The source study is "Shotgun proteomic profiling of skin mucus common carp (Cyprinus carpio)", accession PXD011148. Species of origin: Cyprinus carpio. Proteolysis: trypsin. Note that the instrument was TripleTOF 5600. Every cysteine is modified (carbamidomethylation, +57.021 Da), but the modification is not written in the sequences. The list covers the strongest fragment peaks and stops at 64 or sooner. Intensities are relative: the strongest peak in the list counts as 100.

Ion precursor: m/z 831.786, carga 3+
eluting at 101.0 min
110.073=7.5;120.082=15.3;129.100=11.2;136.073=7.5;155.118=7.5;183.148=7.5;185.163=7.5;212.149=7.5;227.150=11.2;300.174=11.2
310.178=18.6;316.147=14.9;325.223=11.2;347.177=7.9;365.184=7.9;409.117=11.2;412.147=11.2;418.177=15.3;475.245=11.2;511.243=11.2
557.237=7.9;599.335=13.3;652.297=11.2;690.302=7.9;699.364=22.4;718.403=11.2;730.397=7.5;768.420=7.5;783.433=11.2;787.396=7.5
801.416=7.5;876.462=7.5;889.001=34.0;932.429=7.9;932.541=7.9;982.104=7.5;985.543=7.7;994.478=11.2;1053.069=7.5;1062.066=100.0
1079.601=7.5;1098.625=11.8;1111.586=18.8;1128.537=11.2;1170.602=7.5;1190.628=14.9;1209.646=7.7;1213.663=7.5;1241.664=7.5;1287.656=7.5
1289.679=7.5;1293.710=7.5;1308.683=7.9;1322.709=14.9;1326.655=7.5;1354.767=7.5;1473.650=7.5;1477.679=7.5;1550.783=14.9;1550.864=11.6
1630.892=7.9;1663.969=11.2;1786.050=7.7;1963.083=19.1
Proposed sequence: IGTVCSVLIDILTNRSEAQLYK
Match confidence: 90%
PTMs: only the fixed ones
Elemental formula: C109H185N29O35S
Cleavages seen: 8 of 21
Measured neutral mass: 2492.336 Da
Annotated peaks:
136.073: imm. Y
310.178: y2
418.177: int GTVC
718.403: y12²⁺
889.001: y15²⁺
1053.069: y18-H2O²⁺
1062.066: y18²⁺
1111.586: y19²⁺
1190.628: y21²⁺
1322.709: y11
1963.083: y17